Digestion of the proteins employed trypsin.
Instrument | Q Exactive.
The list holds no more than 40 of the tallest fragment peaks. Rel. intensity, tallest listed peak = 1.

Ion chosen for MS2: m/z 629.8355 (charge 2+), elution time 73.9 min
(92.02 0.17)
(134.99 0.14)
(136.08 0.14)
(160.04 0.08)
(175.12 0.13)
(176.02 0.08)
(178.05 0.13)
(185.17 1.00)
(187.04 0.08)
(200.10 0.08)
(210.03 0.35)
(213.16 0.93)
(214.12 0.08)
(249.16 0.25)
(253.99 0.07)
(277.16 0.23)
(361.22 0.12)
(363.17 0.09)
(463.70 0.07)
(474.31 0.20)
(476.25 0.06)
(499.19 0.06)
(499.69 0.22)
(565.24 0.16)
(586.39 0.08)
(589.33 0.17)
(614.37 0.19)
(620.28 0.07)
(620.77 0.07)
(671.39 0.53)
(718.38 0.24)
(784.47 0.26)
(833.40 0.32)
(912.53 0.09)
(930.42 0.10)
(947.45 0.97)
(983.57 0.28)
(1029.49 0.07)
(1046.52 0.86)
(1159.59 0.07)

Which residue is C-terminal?
It is arginine (R).

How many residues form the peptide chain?
Its length is 11 residues.

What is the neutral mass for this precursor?
(m/z − 1.00728) × 2 = 1257.656 Da.

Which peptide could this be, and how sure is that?
VLVNDEDLSVR
ID confidence: 99%

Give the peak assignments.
{"175.12": "y1", "361.22": "y3", "474.31": "y4", "589.33": "y5", "718.38": "y6", "833.40": "y7", "947.45": "y8", "1046.52": "y9", "1159.59": "y10", "213.16": "b2", "930.42": "y8-17", "1029.49": "y9-17", "185.17": "a2", "214.12": "VN internal"}

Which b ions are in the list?
b2.

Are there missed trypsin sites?
Count: 0.

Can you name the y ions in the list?
y1, y3, y4, y5, y6, y7, y8, y9 and y10.